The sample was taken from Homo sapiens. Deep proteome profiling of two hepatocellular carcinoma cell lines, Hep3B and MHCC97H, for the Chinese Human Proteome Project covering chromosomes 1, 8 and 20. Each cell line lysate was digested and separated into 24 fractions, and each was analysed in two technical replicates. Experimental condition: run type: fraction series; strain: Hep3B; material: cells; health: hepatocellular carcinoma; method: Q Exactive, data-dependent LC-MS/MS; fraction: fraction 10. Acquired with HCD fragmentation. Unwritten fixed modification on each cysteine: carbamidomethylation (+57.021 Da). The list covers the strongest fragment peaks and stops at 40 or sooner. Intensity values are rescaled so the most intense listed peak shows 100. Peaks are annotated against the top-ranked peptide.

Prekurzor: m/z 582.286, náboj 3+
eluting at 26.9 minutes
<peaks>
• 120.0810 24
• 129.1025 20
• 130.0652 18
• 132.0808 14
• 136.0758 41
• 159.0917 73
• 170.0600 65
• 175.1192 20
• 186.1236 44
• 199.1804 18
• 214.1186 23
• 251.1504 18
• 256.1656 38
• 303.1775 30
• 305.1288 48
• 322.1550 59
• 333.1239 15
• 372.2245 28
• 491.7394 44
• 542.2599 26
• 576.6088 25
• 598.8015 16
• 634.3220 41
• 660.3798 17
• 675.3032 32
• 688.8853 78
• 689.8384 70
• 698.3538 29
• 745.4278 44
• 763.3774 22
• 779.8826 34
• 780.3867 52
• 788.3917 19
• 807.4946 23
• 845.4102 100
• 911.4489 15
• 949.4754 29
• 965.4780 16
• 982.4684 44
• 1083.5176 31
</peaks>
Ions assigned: 136.0758 [Y immonium] | 159.0917 [W immonium] | 175.1192 [y1] | 303.1775 [y2] | 322.1550 [a2] | 491.7394 [y8^2] | 542.2599 [y9^2] | 576.6088 [prec-NH3^3] | 598.8015 [y10^2] | 634.3220 [y11^2] | 675.3032 [y5] | 689.8384 [y12-NH3^2] | 698.3538 [y12^2] | 763.3774 [b6] | 779.8826 [y13^2] | 780.3867 [y13^2 iso1] | 788.3917 [y6] | 845.4102 [y7] | 982.4684 [y8] | 1083.5176 [y9]
Candidates, best first: {"WYQALTHGLNEEQR": 0.99}
Elemental formula: C77H113N23O24
Matched intensity: 58%
Organism: Homo sapiens
Observed mass: 1743.836 Da
Stretches of unproven order: N10-E12